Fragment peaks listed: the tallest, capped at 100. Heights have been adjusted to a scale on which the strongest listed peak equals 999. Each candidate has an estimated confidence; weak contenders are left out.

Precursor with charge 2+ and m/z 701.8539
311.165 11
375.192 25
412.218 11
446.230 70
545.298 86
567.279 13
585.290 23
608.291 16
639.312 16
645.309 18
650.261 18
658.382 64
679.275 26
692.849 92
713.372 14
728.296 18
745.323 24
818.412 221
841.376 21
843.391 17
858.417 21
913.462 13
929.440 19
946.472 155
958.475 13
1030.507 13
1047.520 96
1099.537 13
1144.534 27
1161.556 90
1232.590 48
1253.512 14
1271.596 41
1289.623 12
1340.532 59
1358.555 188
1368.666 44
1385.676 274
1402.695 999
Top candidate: LGANTQC[Carbamidomethyl]IVAAER
Confidence: 0.99
Molecular formula: C57H99N19O20S
Theoretical neutral mass: 1401.7034 Da
Share of listed intensity explained: 75%
Backbone bonds with an ion: 11 of 12
Source protein: anthranilate synthase (PDIGIT_LOCUS1301, A0A9W4U308)
Position in protein: 495-507
Neutral mass: 1401.693 Da
Peak labels: 375.192 y_3, 446.230 y_4, 545.298 y_5, 567.279 b_6-18, 585.290 b_6, 608.291 y_11-17^2+, 645.309 y_12^2+, 658.382 y_6, 692.849 parent-18^2+, 728.296 b_7-17, 745.323 b_7, 818.412 y_7, 841.376 b_8-17, 858.417 b_8, 929.440 y_8-17, 946.472 y_8, 1047.520 y_9, 1099.537 b_11, 1144.534 y_10-17, 1161.556 y_10, 1232.590 y_11, 1271.596 y_12-18, 1289.623 y_12, 1402.695 parent

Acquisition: Species: Periconia digitata. Sample conditions: strain: Y3 (CNCM I-4278); material: mycelium. Digestion enzyme: trypsin. Instrument used: timsTOF Pro.